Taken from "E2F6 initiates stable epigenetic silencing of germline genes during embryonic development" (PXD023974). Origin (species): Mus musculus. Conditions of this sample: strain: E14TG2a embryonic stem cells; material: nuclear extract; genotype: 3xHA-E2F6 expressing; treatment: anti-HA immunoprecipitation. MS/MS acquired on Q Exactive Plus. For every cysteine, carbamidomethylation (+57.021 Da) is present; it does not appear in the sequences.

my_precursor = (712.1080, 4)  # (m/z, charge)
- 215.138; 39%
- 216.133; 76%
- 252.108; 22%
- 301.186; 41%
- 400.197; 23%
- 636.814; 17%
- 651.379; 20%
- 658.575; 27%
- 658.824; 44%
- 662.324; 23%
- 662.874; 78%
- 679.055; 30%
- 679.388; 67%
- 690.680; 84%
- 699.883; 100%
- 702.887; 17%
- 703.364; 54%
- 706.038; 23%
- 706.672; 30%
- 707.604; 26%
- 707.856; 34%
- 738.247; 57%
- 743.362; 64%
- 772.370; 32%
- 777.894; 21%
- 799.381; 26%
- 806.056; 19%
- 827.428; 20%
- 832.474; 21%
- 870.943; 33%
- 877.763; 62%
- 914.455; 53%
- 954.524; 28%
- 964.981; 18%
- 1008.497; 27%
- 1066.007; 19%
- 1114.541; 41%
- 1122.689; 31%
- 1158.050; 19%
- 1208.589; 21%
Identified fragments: y5 (662.324), y6 +H (799.381), y6^2 (400.197), y13^2 (777.894), y14^2 +V (827.428), y15^2 +S (870.943), y16^2 +S (914.455), y17^2 +T (964.981), y18^2 +S (1008.497), y19^2 +D (1066.007), y20^2 +P (1114.541), y20^3 (743.362), y21^2 +S (1158.050), y21^3 (772.370), y22^2 +T (1208.589), y22^3 (806.056), y23^4 +K (636.814), y24^3 +S (877.763), y24^4 (658.575), b2 +TI (215.138), prec-H2O^4 (707.604), prec-NH3^4 (707.856), internal-SK (216.133), y24^4 isotope (658.824)
Call: TISKTSPDSTSSVSRQPSSLHQCNLK (0.99)
Modified residues: only the fixed ones
Formula: C116H197N37O44S
Explained intensity: 53%
Bond coverage: 14 of 25
Source protein: Shugoshin 2A (Sgo2a, Q7TSY8)
Protein positions: 180-205
Organism: Mus musculus